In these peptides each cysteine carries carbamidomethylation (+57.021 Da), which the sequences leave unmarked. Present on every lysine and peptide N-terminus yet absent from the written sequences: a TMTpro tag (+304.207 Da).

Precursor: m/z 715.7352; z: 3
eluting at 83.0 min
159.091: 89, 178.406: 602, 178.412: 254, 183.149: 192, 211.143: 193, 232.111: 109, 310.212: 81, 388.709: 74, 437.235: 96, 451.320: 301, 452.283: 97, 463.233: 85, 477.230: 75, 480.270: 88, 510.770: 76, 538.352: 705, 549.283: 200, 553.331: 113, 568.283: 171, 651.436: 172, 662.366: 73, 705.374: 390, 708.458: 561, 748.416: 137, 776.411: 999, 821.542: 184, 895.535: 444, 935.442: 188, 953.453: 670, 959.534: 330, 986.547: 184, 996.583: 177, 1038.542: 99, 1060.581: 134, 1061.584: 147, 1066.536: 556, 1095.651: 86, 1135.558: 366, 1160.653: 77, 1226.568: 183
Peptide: EDVGAPLVTPSLLQM[Oxidation]VR
Probability: 0.90
Not ruled out: n/a
Modified residues: oxidation on M15
Elemental formula: C88[13C]7H162N22[15N]2O29S
Calculated mass: 2144.1836 Da
Cleavages seen: 7 of 16
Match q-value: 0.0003
Measured neutral mass: 2144.184 Da
Peak assignments:
ion	m/z
y5	662.366
y8	959.534
y8^2+	480.270
y9	1060.581
b2	549.283
b4	705.374
b5	776.411
b7	986.547
y8-CH4SO	895.535
y9-CH4SO	996.583
y10-CH4SO	1095.651
a5	748.416
int. PLV	310.212
y9 M+1	1061.584

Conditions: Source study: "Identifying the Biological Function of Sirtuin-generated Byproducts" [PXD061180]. The origin of the sample is Homo sapiens. Sample details: strain: HCT116; material: cell lysate; extract: soluble fraction after 48-58 °C heat gradient; multiplexed treatments: water control, O-acetyl-ADP-ribose, ADP-ribose, nicotinamide, NAD, AMP (1 mM each). Protease for the digest: trypsin. Recorded with HCD fragmentation (instrument: Orbitrap Fusion Lumos).